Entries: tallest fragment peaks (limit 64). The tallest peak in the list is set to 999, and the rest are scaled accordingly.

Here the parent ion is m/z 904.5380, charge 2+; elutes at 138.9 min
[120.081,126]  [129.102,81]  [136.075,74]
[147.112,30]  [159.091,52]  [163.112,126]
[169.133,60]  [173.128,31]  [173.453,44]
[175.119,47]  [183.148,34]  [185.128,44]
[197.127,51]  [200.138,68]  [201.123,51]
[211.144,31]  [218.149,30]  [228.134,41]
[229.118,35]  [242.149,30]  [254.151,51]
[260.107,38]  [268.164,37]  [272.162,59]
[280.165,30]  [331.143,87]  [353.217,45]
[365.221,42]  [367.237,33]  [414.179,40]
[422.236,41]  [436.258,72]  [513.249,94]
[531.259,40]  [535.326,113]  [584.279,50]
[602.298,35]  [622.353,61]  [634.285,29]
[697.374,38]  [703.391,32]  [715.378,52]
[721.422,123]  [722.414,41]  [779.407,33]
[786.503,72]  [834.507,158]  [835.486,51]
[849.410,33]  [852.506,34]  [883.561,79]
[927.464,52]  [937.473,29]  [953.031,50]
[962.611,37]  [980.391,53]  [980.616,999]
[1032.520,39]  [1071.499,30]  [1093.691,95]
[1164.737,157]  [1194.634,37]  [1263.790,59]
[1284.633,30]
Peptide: ALSLC[+57.0215]VALPPGLAVSVLK
Est. probability: 0.99
Chemical formula: C83H146N20O22S
Calculated monoisotopic mass: 1807.0641 Da
Intensity explained: 55%
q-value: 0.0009
Stretches of unproven order: A1-L2, L4-C5, G11-L17
Peaks accounted for: {"129.102": "y(1)-H2O", "147.112": "y(1)", "173.128": "int LS-CO", "183.148": "int LP-CO", "185.128": "b(2)", "201.123": "int LS", "211.144": "int LP", "242.149": "int GLA", "254.151": "b(3)-H2O", "260.107": "int C[+57.0215]V", "268.164": "int PGL", "272.162": "b(3)", "331.143": "int C[+57.0215]VA", "365.221": "int LPPG", "367.237": "b(4)-H2O", "436.258": "int PPGLA", "535.326": "int PPGLAV", "697.374": "b(7)-H2O", "715.378": "b(7)", "786.503": "y(8)", "883.561": "y(9)", "962.611": "y(10)-H2O", "980.616": "y(10)", "1093.691": "y(11)", "1164.737": "y(12)", "1263.790": "y(13)"}

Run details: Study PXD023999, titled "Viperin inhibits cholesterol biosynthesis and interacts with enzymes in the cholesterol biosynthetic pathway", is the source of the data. Sampled organism(s): Homo sapiens. Sample conditions: strain: HEK293T; material: cells; genotype: 3x-FLAG-viperin overexpression; treatment: anti-FLAG pull-down; extract: anti-FLAG immunoprecipitation. Peptides were generated by digestion with trypsin. Mass spectrometer: Orbitrap Fusion. Fragmentation method: HCD.